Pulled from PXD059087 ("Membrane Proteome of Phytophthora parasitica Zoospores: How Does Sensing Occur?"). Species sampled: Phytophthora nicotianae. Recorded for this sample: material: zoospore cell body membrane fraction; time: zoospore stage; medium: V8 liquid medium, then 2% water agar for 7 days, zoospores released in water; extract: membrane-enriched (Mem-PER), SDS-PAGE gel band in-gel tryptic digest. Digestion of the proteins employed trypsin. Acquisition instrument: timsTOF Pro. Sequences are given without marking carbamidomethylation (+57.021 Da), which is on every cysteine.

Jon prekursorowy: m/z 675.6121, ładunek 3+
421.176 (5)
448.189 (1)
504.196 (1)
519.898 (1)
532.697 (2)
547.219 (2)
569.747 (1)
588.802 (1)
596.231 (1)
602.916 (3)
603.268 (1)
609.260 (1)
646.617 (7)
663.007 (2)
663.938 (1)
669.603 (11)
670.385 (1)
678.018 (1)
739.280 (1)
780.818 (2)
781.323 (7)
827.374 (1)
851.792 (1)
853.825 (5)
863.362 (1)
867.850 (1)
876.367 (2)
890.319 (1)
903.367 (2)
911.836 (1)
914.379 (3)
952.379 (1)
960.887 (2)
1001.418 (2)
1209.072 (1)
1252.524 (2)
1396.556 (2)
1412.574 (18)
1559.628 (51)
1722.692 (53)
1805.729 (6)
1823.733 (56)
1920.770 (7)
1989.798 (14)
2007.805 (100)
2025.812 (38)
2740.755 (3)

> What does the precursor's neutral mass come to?
Using (m/z − 1.00728) × 3, the mass is 2023.814 Da.

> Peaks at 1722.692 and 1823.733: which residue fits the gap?
It works out to 101.041, which fits threonine (T) (residue mass 101.048).

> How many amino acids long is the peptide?
16 residues.

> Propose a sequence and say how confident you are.
SNTYFCNHSSECYEVK
Estimated confidence: 0.99

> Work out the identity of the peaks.
| m/z | ion |
|---|---|
| 827.37 | y6+ |
| 914.38 | y7+ |
| 1001.42 | y8+ |
| 569.75 | y9++ |
| 1252.52 | y10+ |
| 1412.57 | y11+ |
| 1559.63 | y12+ |
| 1722.69 | y13+ |
| 1823.73 | y14+ |
| 890.32 | b14++ |
| 1805.73 | y14-H2O+ |
| 903.37 | y14-H2O++ |
| 1920.77 | y15-NH3+ |
| 960.89 | y15-NH3++ |
| 448.19 | b4-H2O+ |
| 596.23 | b5-NH3+ |
| 504.20 | b8-NH3++ |
| 547.22 | b9-H2O++ |
| 669.60 | precursor-H2O+++ |